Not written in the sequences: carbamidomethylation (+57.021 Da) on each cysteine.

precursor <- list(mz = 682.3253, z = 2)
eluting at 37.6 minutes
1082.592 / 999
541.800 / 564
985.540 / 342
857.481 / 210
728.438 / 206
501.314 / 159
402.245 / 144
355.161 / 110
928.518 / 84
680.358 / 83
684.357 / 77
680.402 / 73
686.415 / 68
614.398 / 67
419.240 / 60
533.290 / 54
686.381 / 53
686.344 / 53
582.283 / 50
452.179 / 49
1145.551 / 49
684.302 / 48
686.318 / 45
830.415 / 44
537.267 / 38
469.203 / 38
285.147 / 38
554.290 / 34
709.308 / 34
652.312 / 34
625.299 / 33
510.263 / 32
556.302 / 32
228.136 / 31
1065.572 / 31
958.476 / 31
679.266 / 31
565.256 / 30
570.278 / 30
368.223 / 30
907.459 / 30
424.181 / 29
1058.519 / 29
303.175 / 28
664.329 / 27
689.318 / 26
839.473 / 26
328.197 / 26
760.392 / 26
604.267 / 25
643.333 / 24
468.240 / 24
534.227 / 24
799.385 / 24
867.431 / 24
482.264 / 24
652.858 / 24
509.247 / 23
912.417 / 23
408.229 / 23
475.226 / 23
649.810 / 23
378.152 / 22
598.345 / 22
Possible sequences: {"AFSTGAWSHPFR": "90%"}
PTMs: none
Formula: C64H86N18O16
Monoisotopic mass: 1362.6469 Da
Matched intensity: 4%
Bonds covered: 5 of 11
Residues the ladder does not order: A1-F2, T4-W7, P10-R12
Marked peaks:
y3 419.240
y4 556.302
y5 643.333
y9 1058.519
y10 1145.551

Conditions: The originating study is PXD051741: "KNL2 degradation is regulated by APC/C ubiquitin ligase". Source species: Arabidopsis thaliana. Conditions of this sample: extract: IgG bead affinity purification, in-gel tryptic digest. The digesting enzyme was trypsin. Instrument for these spectra: maXis.